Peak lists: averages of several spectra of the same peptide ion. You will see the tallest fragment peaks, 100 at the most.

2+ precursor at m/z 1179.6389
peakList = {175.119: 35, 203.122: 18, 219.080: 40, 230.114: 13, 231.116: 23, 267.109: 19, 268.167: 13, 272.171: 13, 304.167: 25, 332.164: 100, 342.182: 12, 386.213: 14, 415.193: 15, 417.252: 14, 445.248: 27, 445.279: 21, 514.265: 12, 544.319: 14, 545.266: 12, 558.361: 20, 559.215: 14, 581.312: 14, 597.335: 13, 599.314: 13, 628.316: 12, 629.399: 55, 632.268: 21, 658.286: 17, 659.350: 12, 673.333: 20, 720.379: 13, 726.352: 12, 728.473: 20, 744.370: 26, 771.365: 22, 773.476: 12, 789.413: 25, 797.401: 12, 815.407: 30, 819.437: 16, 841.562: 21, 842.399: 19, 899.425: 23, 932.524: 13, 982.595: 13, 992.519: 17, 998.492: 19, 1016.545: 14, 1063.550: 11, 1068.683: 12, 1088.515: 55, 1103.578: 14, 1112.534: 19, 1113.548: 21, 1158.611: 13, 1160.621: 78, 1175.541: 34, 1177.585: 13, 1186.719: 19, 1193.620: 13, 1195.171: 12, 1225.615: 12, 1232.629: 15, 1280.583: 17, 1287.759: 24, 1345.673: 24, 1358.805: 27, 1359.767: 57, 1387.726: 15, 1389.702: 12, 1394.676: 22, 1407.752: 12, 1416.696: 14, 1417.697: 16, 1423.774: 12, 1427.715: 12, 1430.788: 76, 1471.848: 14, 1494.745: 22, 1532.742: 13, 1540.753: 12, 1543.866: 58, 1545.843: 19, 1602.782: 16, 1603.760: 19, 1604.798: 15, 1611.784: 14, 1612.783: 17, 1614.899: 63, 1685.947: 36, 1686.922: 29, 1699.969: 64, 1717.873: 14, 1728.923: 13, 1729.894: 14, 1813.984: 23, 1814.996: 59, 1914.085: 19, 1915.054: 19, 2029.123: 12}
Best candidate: MVVSGAGAAAIAC(+57.02)MNLLVALGLQK - confident
Chemical formula: C102H180N28O29S3; Bonds covered: 14 of 23; Residues the ladder does not order: M1-V2, S4-A6, G7-A8, C13-M14, N15-L16, G21-K24
Ions assigned:
ion	m/z
y13	1430.788
y15	1614.899
y14	1543.866
y12	1359.767
y6	629.399
y16	1685.947
b10	815.407
y16 isotope	1686.922
b9	744.370
b2	231.116
y18	1813.984
y4	445.279
y8	841.562
y7	728.473
b8	673.333
y5	558.361
a2	203.122
b17-H2O	1612.783
b18	1729.894
b10-H2O	797.401
b6	545.266
y10	1068.683
b9-H2O	726.352
y21	2029.123

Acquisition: The sample comes from Escherichia coli. Which fragmentation method? HCD.